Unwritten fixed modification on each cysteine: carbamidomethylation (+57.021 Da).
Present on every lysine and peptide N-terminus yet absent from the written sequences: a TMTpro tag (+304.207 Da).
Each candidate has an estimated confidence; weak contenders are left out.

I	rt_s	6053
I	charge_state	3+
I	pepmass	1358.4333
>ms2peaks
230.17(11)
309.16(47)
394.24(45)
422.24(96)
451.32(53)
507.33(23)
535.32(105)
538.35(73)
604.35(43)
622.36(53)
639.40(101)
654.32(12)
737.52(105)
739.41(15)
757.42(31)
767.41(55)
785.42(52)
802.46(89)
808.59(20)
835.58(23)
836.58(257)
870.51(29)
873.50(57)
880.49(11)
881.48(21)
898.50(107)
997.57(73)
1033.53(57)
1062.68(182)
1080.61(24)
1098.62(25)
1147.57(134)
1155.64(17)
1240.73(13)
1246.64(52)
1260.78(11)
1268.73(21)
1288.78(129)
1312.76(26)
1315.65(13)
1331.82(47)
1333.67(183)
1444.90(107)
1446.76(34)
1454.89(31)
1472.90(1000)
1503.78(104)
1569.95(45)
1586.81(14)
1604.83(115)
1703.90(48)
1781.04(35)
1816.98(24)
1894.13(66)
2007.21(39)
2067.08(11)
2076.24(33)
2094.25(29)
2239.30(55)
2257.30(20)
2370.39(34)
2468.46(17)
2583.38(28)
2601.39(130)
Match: KVPEPEAIPPNILSYLVTGISVNCAYTSK
Est. probability: 99%
Mods: only the fixed ones | Formula: C167[13C]21H305N37[15N]6O53S | Monoisotopic mass: 4072.2740 Da | Bond coverage: 24 of 28
Fragment assignments: 309.16 internal PPN, 422.24 internal IPPN, 451.32 y1, 535.32 internal PPNIL, 538.35 y2, 622.36 internal PPNILS, 639.40 y3, 737.52 b1, 802.46 y4, 808.59 a2, 836.58 b2, 873.50 y5, 1033.53 y6, 1062.68 b4, 1147.57 y7, 1246.64 y8, 1260.78 a6, 1288.78 b6, 1315.65 y9-18, 1333.67 y9, 1444.90 a8, 1446.76 y10, 1454.89 b8-18, 1472.90 b8, 1503.78 y11, 1569.95 b9, 1586.81 y12-18, 1604.83 y12, 1703.90 y13, 1781.04 b11, 1816.98 y14, 1894.13 b12, 2007.21 b13, 2067.08 y16, 2076.24 b14-18, 2094.25 b14, 2239.30 b15-18, 2257.30 b15, 2370.39 b16, 2583.38 y21-18, 2601.39 y21

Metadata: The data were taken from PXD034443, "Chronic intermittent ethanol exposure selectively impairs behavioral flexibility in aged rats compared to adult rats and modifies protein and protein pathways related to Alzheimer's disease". Sample from Rattus norvegicus. The protease here was trypsin. The data come from Q Exactive HF.